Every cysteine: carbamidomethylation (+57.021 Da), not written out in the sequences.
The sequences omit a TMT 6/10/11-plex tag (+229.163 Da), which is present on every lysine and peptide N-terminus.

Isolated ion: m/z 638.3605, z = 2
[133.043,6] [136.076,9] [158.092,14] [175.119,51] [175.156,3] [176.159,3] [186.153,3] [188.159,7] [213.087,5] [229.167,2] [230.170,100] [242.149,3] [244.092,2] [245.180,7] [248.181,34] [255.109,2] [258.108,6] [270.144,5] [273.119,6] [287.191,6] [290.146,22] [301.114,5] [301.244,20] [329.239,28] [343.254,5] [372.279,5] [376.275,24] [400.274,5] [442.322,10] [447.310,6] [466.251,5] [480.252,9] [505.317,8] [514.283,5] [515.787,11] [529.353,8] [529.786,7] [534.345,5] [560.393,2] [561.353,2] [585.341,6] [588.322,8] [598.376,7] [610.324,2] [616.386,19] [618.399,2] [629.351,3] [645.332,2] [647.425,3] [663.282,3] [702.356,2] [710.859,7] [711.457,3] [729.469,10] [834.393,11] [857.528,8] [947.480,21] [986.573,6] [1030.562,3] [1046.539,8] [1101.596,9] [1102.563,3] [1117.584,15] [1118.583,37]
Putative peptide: VISSLQEDR, 0.99
Modified residues: only the fixed ones
Mass error: +2.4 ppm
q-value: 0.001
Observed mass: 1274.706 Da
Order not fixed by the main ion series: none
Fragment assignments: 158.092 y1-17 | 175.119 y1 | 230.170 whole tag | 273.119 y2-17 | 290.146 y2 | 301.244 a1 | 329.239 b1 | 442.322 b2 | 529.353 b3 | 598.376 b4-18 | 616.386 b4 | 629.351 prec-18^2+ | 711.457 b5-18 | 729.469 b5 | 834.393 y7 | 857.528 b6 | 947.480 y8 | 986.573 b7 | 1101.596 b8

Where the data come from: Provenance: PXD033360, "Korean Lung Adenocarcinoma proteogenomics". Taxonomy: Homo sapiens. Recorded for this sample: material: lung tissue; clinical group: never-smoker lung adenocarcinoma without EGFR or ALK alteration; extract: tryptic peptides, high-pH reversed-phase fraction, global proteome; fraction: 10. Digestion of the proteins employed trypsin. Instrument = Q Exactive; fragmentation = HCD.